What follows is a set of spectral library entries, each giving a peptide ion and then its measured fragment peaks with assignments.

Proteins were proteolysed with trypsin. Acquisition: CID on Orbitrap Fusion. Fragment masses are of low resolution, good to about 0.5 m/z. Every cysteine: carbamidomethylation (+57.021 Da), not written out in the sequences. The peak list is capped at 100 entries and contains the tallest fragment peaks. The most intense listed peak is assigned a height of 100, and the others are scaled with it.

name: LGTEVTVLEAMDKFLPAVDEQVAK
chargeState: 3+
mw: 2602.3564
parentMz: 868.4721
mz_values: [383.3, 446.3, 479.1, 500.5, 535.6, 574.4, 575.4, 583.4, 637.9, 682.5, 683.6, 688.4, 689.4, 690.5, 694.7, 695.5, 700.5, 701.6, 702.7, 706.4, 711.6, 718.5, 730.6, 745.7, 750.4, 751.1, 753.9, 754.7, 758.9, 759.7, 766.0, 766.7, 768.0, 768.8, 775.0, 775.8, 788.5, 789.6, 795.7, 796.7, 801.6, 802.5, 806.5, 807.4, 810.7, 811.6, 813.6, 815.8, 816.7, 824.5, 825.3, 828.2, 831.8, 835.5, 848.3, 852.1, 859.5, 888.6, 896.3, 908.8, 942.5, 943.6, 948.7, 949.7, 952.9, 953.7, 956.6, 957.5, 958.5, 959.5, 1002.3, 1003.2, 1016.0, 1052.8, 1053.7, 1069.7, 1070.6, 1102.4, 1103.1, 1144.8, 1166.9, 1167.7, 1193.9, 1194.8, 1216.8, 1217.7, 1229.4, 1230.3, 1246.0, 1259.6, 1387.8, 1388.7, 1389.7, 1534.9, 1535.8, 1536.8, 1647.9, 1648.9, 1649.9, 1650.9]
intensity_values: [2, 2, 52, 2, 8, 4, 3, 1, 1, 4, 1, 4, 12, 4, 6, 3, 3, 2, 2, 2, 4, 2, 2, 4, 2, 1, 6, 9, 8, 15, 2, 1, 16, 24, 2, 2, 11, 5, 2, 3, 2, 3, 3, 2, 5, 2, 2, 25, 9, 15, 31, 2, 4, 2, 1, 1, 3, 1, 3, 2, 2, 2, 3, 2, 7, 3, 100, 59, 18, 2, 4, 1, 2, 13, 5, 4, 3, 6, 2, 2, 2, 1, 3, 2, 2, 2, 3, 3, 1, 2, 3, 3, 1, 6, 6, 3, 12, 14, 7, 2]
ion: [null, null, "y9 2+", null, null, "y5", null, null, null, "b7-H2O", "b7-H2O 13C", null, "y6", "y6 13C", "b13 2+", null, "b7", null, null, null, null, null, "y13 2+", null, null, null, null, null, "b14-H2O 2+", "b14-NH3 2+", null, null, "b14 2+", null, null, null, "y7", "y7 13C", null, null, null, null, null, null, null, null, "b8", "b15-H2O 2+", null, "b15 2+", null, null, null, null, null, null, "y8", null, "y16 2+", null, "b9", "b9 13C", null, null, null, null, "y9", "y9 13C", null, null, "y18 2+", null, null, "y19 2+", null, "y10", "y10 13C", null, null, null, "y21 2+", null, "b22 2+", null, "y11", null, "b23 2+", null, null, null, "b13", "b13 13C", null, "b14", "b14 13C", null, "b15", "b15 13C", null, null]
Confidence: 0.99

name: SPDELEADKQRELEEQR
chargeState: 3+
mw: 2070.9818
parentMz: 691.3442
mz_values: [225.3, 245.0, 300.1, 301.4, 303.2, 342.1, 405.8, 411.1, 432.1, 498.4, 500.4, 514.1, 521.5, 529.8, 536.3, 542.3, 543.3, 544.6, 549.2, 563.1, 569.7, 573.3, 577.9, 585.6, 592.0, 595.8, 599.3, 604.3, 608.5, 609.3, 617.2, 626.0, 627.5, 630.2, 630.8, 633.4, 634.8, 638.4, 643.0, 644.4, 645.7, 646.8, 648.2, 650.1, 651.6, 656.4, 657.4, 659.2, 660.8, 662.2, 662.9, 666.0, 666.9, 669.6, 670.8, 671.4, 673.0, 673.7, 674.6, 676.4, 678.6, 679.7, 681.4, 682.3, 683.0, 701.9, 702.8, 724.8, 731.6, 757.3, 766.1, 767.0, 788.5, 793.2, 797.0, 801.6, 803.4, 820.8, 822.5, 823.4, 824.1, 827.4, 834.7, 856.2, 857.4, 876.5, 885.8, 887.2, 914.9, 924.6, 939.9, 944.6, 945.6, 973.0, 988.6, 993.5, 1034.7, 1083.7, 1099.5, 1165.5]
intensity_values: [6, 6, 13, 6, 33, 8, 8, 10, 9, 6, 9, 11, 6, 6, 7, 18, 7, 8, 14, 6, 8, 9, 6, 10, 8, 10, 7, 10, 100, 11, 12, 18, 13, 22, 8, 11, 23, 14, 7, 28, 10, 7, 68, 10, 23, 24, 34, 34, 14, 17, 12, 29, 8, 44, 29, 8, 28, 9, 39, 10, 6, 21, 24, 33, 11, 29, 18, 6, 6, 7, 66, 25, 6, 9, 7, 20, 6, 8, 88, 8, 6, 6, 7, 6, 17, 12, 62, 67, 8, 6, 6, 85, 23, 9, 7, 8, 6, 11, 13, 9]
ion: [null, null, "b3", null, "y2", null, null, "b4-H2O", "y3", null, null, null, null, null, null, "b5", null, "y8 2+", null, null, null, null, null, null, null, null, null, null, "y9 2+", null, null, null, null, "y15 3+", null, null, null, null, null, null, null, null, null, null, null, null, null, null, null, null, null, "y10 2+", null, null, null, "b6", null, null, "y5", null, null, null, null, null, null, null, null, null, null, null, "y12 2+", null, null, null, null, null, "y6", "b14 2+", "y13 2+", null, null, null, null, null, "b8", "b15-H2O 2+", "b15 2+", "y14 2+", null, null, null, "y15 2+", null, null, null, "y16 2+", null, null, null, null]
Confidence: 0.99

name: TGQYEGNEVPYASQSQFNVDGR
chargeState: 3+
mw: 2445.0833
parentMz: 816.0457
mz_values: [332.2, 347.3, 431.3, 446.2, 530.2, 547.2, 560.2, 561.2, 619.6, 645.4, 655.9, 661.8, 687.3, 701.2, 707.3, 708.2, 714.1, 714.9, 715.6, 726.2, 727.2, 728.4, 732.4, 733.3, 734.8, 735.5, 736.4, 742.5, 744.7, 748.3, 752.3, 754.1, 756.0, 758.1, 763.9, 767.6, 770.4, 771.7, 774.0, 776.4, 777.2, 778.0, 778.8, 781.5, 784.7, 785.5, 788.6, 792.8, 795.5, 797.1, 798.5, 799.6, 800.4, 801.2, 803.5, 804.6, 805.2, 829.7, 831.4, 835.5, 857.6, 861.1, 862.6, 863.5, 867.4, 879.5, 880.3, 900.2, 903.6, 909.8, 922.5, 923.7, 924.3, 944.8, 950.0, 960.4, 961.4, 962.5, 978.4, 979.4, 980.4, 990.9, 1001.5, 1017.8, 1018.5, 1023.3, 1026.6, 1042.0, 1042.7, 1050.6, 1060.7, 1066.5, 1068.0, 1077.2, 1101.9, 1102.8, 1103.5, 1120.4, 1137.6, 1238.4]
intensity_values: [9, 23, 9, 8, 8, 18, 25, 21, 13, 8, 10, 8, 15, 11, 53, 10, 33, 17, 7, 34, 13, 13, 15, 7, 98, 100, 9, 9, 10, 14, 9, 10, 13, 11, 19, 19, 8, 8, 9, 8, 9, 11, 15, 20, 29, 17, 15, 12, 26, 10, 20, 24, 10, 17, 12, 40, 27, 8, 8, 12, 12, 10, 13, 11, 8, 10, 8, 16, 16, 8, 30, 17, 11, 12, 10, 13, 33, 28, 100, 44, 13, 9, 8, 10, 8, 8, 8, 8, 10, 39, 8, 18, 9, 8, 32, 35, 9, 8, 11, 7]
ion: [null, "y3", null, "y4", null, null, "y5", null, null, null, null, null, null, null, "y6", "y6 13C", null, null, null, null, null, null, null, null, "y13 2+", null, null, null, null, null, null, null, null, null, null, null, null, null, null, null, null, null, null, null, "y14 2+", null, null, null, null, null, null, null, null, null, null, null, null, null, null, "y7", null, null, null, null, null, "b8", null, null, null, null, "y8", null, null, null, null, "b9-H2O", "b9-NH3", null, "b9", "b9 13C", null, null, null, null, null, null, null, null, null, "y9 or b19 2+", null, null, null, null, null, null, null, "y10-NH3", "y10", "b11"]
Confidence: 0.99

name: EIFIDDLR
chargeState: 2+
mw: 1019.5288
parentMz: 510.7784
mz_values: [175.2, 215.2, 243.1, 254.3, 276.2, 288.2, 336.5, 354.8, 366.1, 372.2, 389.8, 390.7, 396.9, 398.1, 403.1, 404.2, 413.6, 414.7, 418.2, 419.1, 430.2, 432.8, 437.3, 451.8, 456.0, 457.2, 458.4, 460.3, 461.4, 465.2, 467.5, 469.0, 471.7, 473.0, 475.0, 475.9, 477.8, 479.4, 481.0, 482.0, 485.3, 486.2, 487.2, 488.8, 490.9, 492.1, 492.9, 493.6, 496.1, 497.9, 499.2, 500.0, 501.0, 501.9, 502.6, 503.9, 518.3, 519.3, 520.1, 545.6, 550.0, 559.4, 566.1, 570.9, 577.4, 583.4, 586.4, 589.3, 595.4, 598.0, 599.0, 600.1, 601.4, 602.5, 603.5, 608.2, 618.2, 620.1, 629.1, 631.3, 632.1, 636.5, 654.1, 657.7, 664.5, 665.9, 671.2, 678.9, 680.8, 690.6, 691.3, 692.3, 715.4, 761.4, 769.5, 778.5, 779.5, 795.5, 796.5, 805.4]
intensity_values: [13, 27, 21, 16, 9, 41, 9, 8, 9, 28, 72, 30, 8, 10, 71, 14, 11, 12, 9, 9, 10, 12, 28, 12, 22, 58, 11, 34, 19, 8, 31, 9, 19, 11, 14, 11, 16, 20, 14, 9, 100, 16, 12, 13, 8, 18, 63, 37, 10, 21, 38, 17, 13, 77, 11, 14, 90, 19, 11, 8, 8, 23, 9, 14, 8, 9, 12, 11, 12, 13, 37, 16, 18, 15, 9, 9, 10, 19, 11, 67, 8, 10, 18, 18, 10, 10, 9, 15, 11, 10, 8, 11, 8, 8, 11, 73, 20, 31, 9, 15]
ion: ["y1", "a2", "b2", null, null, "y2", null, null, null, "b3-H2O", "y6 2+", null, null, null, "y3", "y3 13C", null, null, null, null, null, null, null, null, null, null, null, null, null, null, null, null, null, null, null, null, null, null, null, null, "b4-H2O", "b4-H2O 13C", null, null, null, null, null, null, null, null, null, null, null, "prec-H2O 2+", null, null, "y4", "y4 13C", null, null, null, null, null, null, null, null, null, null, null, null, null, null, null, null, null, null, null, null, null, "y5", null, null, null, null, null, null, null, null, null, null, null, null, "b6-H2O", null, null, "y6", "y6 13C", null, null, null]
Confidence: 0.99